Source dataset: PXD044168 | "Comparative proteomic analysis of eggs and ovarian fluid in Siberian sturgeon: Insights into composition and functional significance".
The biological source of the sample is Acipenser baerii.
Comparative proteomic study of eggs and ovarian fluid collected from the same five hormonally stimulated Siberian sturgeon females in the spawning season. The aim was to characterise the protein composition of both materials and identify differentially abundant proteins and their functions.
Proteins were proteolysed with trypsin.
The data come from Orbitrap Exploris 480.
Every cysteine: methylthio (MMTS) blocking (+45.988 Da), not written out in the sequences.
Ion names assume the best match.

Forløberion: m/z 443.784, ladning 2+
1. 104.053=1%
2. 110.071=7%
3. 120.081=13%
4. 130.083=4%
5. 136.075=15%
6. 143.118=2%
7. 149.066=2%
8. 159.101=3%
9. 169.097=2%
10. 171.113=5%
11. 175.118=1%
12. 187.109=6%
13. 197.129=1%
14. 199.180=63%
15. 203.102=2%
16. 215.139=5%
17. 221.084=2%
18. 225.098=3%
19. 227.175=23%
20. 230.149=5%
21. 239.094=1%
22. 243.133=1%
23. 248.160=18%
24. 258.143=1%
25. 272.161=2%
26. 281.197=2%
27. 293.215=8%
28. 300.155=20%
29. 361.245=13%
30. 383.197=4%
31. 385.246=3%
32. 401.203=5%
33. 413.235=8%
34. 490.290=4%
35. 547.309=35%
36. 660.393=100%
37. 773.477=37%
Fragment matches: 660.393 -> y6, 199.180 -> a2, 773.477 -> y7, 547.309 -> y5, 227.175 -> b2, 300.155 -> int(LGE), 248.160 -> y2, 361.245 -> y3, 401.203 -> int(GELT), 171.113 -> int(LG), 230.149 -> y2-H2O, 215.139 -> int(LT), 490.290 -> y4, 143.118 -> int(LG-CO), 197.129 -> int(LT-H2O), 243.133 -> int(EL)
Best match: ILLGELTK
How sure: 99%
Modifications: none | Matched intensity: 79% | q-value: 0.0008 | Precursor neutral mass: 885.553 Da | Order not shown by the fragments: T7-K8